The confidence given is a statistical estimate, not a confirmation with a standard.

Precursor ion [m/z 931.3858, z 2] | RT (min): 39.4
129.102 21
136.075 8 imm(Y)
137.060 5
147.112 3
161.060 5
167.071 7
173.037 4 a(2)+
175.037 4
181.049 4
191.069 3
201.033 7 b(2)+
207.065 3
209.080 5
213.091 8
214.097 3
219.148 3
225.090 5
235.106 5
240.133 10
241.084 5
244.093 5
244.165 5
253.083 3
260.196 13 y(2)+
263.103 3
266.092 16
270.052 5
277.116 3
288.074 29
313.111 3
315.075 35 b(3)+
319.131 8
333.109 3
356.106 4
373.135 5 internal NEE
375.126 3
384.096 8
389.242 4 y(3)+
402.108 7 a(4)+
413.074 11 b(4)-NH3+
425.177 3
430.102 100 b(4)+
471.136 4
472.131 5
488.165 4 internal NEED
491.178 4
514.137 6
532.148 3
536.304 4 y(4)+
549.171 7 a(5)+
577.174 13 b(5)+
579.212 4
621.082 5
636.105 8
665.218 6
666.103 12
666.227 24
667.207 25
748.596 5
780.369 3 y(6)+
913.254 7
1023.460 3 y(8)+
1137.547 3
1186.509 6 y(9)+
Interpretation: C(pyrocam)GNDFVYNEEDFEKL, probability 0.75
Observed mass: 1860.757 Da

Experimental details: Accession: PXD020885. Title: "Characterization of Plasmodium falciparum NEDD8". The sample analysed here came from Saccharomyces cerevisiae. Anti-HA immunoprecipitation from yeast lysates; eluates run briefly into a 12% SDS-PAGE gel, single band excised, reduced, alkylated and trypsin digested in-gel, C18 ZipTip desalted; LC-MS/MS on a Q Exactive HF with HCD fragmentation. The sample: strain: BY4741; material: anti-HA immunoprecipitate of cell lysate; genotype: wild type; treatment: anti-HA immunoprecipitation; medium: YPD; extract: in-gel tryptic digest. The sample was digested using trypsin. Instrument used: Q Exactive HF. Fragmentation used: HCD.